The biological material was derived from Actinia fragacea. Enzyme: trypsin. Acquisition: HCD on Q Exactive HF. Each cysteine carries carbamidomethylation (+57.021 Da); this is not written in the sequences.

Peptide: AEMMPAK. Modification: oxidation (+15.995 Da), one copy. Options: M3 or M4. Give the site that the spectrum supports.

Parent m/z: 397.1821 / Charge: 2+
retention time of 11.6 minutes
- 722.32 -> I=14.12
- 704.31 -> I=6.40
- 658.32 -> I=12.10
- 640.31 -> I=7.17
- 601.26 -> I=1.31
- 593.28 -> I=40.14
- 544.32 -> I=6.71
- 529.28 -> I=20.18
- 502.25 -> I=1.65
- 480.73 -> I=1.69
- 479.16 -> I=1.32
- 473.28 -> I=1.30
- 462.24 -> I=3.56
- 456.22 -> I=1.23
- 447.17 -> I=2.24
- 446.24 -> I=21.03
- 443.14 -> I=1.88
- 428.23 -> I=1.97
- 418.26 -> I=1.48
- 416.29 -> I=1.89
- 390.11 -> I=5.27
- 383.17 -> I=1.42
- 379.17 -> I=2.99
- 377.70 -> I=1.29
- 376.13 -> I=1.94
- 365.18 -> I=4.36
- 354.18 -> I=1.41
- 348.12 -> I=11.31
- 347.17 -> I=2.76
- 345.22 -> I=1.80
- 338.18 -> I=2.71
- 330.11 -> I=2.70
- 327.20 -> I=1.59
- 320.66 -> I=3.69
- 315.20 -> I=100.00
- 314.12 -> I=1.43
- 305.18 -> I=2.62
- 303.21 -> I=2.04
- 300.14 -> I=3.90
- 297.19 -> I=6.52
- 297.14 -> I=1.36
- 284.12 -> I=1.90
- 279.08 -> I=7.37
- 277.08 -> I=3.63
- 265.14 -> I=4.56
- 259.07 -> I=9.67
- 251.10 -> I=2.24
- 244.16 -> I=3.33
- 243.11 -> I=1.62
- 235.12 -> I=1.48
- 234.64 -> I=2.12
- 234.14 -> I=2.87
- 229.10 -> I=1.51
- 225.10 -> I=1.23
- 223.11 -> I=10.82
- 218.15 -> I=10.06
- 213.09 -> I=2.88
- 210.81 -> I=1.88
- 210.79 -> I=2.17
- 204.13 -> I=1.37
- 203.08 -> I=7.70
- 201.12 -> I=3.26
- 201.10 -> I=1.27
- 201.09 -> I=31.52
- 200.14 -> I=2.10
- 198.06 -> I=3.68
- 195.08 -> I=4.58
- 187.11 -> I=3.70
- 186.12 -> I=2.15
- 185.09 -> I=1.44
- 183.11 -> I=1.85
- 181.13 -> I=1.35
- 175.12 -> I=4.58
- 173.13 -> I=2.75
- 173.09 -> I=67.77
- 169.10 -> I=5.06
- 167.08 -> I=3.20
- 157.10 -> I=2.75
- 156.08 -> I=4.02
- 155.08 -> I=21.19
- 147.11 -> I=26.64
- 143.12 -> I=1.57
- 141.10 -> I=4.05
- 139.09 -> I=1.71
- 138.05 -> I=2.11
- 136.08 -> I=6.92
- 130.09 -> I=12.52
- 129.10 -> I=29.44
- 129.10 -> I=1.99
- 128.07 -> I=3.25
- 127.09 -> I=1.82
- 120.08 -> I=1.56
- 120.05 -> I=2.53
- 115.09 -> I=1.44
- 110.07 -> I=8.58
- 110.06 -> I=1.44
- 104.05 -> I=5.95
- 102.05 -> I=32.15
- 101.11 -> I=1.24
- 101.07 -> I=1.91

Fits M3, not M4: b3+ at 348.12 and y4+ at 446.24. Position of the modification: M3. Written out: AEM[Oxidation]MPAK.

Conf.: high
Fragment annotation: 147.11 [y1+] | 218.15 [y2+] | 315.20 [y3+] | 446.24 [y4+] | 593.28 [y5+] | 297.14 [y5++] | 722.32 [y6+] | 201.09 [b2+] | 348.12 [b3+] | 479.16 [b4+] | 129.10 [y1-H2O+] | 130.09 [y1-NH3+] | 200.14 [y2-H2O+] | 201.12 [y2-NH3+] | 297.19 [y3-H2O+] | 428.23 [y4-H2O+] | 529.28 [y5-CH4SO+] | 265.14 [y5-CH4SO++] | 658.32 [y6-CH4SO+] | 704.31 [y6-H2O+] | 284.12 [b3-CH4SO+] | 330.11 [b3-H2O+] | 173.09 [a2+] | 365.18 [p-CH4SO++] | 141.10 [int PA-CO] | 169.10 [int PA] | 201.10 [int MP-CO] | 229.10 [int MP] | 259.07 [int EM[Oxidation]-H2O] | 277.08 [int EM[Oxidation]] | 279.08 [int M[Oxidation]M] | 300.14 [int MPA] | 376.13 [int M[Oxidation]MP] | 447.17 [int M[Oxidation]MPA] | 101.11 [imm K] | 102.05 [imm E] | 104.05 [imm M]